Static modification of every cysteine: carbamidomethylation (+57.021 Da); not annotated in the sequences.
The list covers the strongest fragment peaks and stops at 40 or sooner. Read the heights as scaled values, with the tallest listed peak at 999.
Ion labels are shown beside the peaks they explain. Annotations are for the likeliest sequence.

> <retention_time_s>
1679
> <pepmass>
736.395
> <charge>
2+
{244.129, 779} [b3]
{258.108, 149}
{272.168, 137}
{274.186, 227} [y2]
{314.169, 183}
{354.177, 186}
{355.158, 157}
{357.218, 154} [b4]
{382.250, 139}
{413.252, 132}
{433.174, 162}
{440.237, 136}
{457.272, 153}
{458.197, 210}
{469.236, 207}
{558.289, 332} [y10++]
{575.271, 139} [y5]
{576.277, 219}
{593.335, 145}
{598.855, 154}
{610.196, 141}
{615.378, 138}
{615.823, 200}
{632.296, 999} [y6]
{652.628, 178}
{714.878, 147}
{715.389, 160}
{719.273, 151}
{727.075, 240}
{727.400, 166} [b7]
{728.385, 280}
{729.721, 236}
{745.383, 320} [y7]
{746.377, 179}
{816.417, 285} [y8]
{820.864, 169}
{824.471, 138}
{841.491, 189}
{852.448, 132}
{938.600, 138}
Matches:
* GSVIQK[Carbamyl]ALGGEDVR	85%
* [Carbamyl]-GSVIQKALGGEDVR	5%
The site of the modification is ambiguous.
Formula: C61H106N20O22
Intensity explained: 39%
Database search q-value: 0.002
Neutral mass: 1470.775 Da
Order not fixed by the main ion series: G1-V3, Q5-K6, G10-D12, V13-R14

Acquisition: Biological source: Homo sapiens. Proteolytic enzyme: trypsin. Acquisition was done on 6550 iFunnel Q-TOF LC/MS.